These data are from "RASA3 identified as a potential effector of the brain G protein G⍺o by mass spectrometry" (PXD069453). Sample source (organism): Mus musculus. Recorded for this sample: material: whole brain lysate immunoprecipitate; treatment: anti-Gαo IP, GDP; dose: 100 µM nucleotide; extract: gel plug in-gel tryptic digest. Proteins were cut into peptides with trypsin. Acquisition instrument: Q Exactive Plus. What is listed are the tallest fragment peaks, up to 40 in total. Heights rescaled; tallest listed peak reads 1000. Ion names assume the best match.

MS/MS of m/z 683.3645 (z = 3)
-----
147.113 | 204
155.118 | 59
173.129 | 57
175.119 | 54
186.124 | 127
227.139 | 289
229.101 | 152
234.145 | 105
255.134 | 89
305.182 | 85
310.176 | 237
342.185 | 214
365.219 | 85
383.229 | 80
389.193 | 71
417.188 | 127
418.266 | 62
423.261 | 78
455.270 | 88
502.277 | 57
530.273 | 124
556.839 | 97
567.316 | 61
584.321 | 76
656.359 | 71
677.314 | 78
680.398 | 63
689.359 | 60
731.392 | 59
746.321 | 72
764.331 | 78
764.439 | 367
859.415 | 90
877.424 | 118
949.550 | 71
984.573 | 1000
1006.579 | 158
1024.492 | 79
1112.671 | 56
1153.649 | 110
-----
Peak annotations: 147.113 = y1 +K, 310.176 = y2 +Y, 423.261 = y3 +I, 764.439 = y6 +PMI, 949.550 = y8 +GK, 1006.579 = y9 +G, 1153.649 = y10 +F, 584.321 = y15^3, 417.188 = b4-H2O, 530.273 = b5-H2O, 677.314 = b6-H2O, 877.424 = b8-H2O, 1024.492 = b9-H2O, 342.185 = PMI internal, 455.270 = PMII internal
ID: EPAHLM(+15.99)SLFGGKPMIIYK
Match confidence: 90%
Formula: C95H150N22O24S2
Protein match: Gelsolin (Gsn, P13020)
Protein positions: 529-546
Protein's organism: Mus musculus
Measured neutral mass: 2047.072 Da
Residues whose order the peaks leave open: E1-A3, H4-L8, G11-K12, P13-I15